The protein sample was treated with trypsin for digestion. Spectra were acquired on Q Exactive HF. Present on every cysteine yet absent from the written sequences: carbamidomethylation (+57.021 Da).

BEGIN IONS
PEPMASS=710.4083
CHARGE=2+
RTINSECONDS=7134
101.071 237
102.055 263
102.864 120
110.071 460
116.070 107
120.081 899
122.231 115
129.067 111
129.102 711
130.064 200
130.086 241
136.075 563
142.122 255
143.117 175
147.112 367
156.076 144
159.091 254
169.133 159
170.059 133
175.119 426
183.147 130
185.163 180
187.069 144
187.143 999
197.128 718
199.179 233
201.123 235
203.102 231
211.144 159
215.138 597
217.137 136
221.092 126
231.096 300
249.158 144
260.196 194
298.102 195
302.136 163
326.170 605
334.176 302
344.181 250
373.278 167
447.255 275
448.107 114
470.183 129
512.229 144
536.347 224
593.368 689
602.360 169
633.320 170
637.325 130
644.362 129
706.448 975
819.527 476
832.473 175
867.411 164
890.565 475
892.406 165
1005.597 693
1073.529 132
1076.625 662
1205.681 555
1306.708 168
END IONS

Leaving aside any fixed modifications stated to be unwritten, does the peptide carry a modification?
No, none.

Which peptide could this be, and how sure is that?
  LTEADAIIGYLLK [0.99]

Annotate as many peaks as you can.
102.06 = E immonium | 129.10 = y1-H2O | 130.09 = y1-NH3 | 136.08 = Y immonium | 147.11 = y1 | 187.07 = internal-AD | 187.14 = a2 | 197.13 = b2-H2O | 203.10 = internal-TE-CO | 215.14 = b2 | 221.09 = internal-GY | 231.10 = internal-TE | 260.20 = y2 | 302.14 = internal-TEA | 326.17 = b3-H2O | 334.18 = internal-IGY | 344.18 = b3 | 373.28 = y3 | 447.26 = internal-IIGY | 512.23 = b5-H2O | 536.35 = y4 | 593.37 = y5 | 706.45 = y6 | 819.53 = y7 | 890.57 = y8 | 1005.60 = y9 | 1076.63 = y10 | 1205.68 = y11 | 1306.71 = y12